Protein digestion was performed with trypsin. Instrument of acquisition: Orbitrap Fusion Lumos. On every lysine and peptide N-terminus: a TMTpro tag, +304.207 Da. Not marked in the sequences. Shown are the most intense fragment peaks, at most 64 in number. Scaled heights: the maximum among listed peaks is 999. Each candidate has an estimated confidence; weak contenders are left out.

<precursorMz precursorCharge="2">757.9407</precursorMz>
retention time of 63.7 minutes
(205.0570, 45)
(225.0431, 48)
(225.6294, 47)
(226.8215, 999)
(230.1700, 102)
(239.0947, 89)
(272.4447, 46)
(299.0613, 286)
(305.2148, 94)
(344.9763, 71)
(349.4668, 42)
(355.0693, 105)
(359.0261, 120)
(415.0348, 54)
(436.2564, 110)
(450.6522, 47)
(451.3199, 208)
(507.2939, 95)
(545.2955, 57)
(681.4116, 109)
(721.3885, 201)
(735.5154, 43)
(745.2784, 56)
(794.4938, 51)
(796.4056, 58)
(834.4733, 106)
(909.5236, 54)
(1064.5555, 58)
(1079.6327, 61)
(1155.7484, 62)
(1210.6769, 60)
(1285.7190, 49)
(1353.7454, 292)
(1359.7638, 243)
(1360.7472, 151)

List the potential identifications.
MAVDITEK, probability 0.99

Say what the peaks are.
305.2148: intact tag
436.2564: b1
451.3199: y1
507.2939: b2
681.4116: y3
721.3885: b4
794.4938: y4
834.4733: b5
909.5236: y5
1064.5555: b7
1079.6327: y7

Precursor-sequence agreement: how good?
The expected m/z is 757.9408, making the error -0.2 ppm.

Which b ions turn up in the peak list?
b1, b2, b4, b5 and b7.